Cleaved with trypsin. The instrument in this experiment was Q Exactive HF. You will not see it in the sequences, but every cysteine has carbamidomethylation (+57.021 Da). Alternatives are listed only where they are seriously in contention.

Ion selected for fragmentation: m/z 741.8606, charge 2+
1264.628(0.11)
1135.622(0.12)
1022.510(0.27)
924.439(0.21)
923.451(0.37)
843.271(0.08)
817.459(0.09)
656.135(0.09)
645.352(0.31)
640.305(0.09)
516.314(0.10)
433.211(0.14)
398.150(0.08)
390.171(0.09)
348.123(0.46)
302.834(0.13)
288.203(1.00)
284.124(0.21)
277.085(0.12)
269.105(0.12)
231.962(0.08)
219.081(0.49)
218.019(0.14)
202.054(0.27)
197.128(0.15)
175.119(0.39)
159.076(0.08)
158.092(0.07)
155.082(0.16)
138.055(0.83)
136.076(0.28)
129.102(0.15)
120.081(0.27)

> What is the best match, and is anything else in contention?
AM[+15.9949]EIVYDEIDLR
Est. probability: 99%
Runners-up: n/a

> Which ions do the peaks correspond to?
175.12 -> y1+, 288.20 -> y2+, 516.31 -> y4+, 645.35 -> y5+, 923.45 -> y7+, 1022.51 -> y8+, 1264.63 -> y10+, 219.08 -> b2+, 348.12 -> b3+, 158.09 -> y1-NH3+, 155.08 -> b2-CH4SO+, 284.12 -> b3-CH4SO+, 277.09 -> internal M[+15.9949]E, 390.17 -> internal M[+15.9949]EI, 136.08 -> immonium Y

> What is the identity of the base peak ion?
The peak at m/z 288.203 is y2+: the last 2 residues (LR), charge 1+.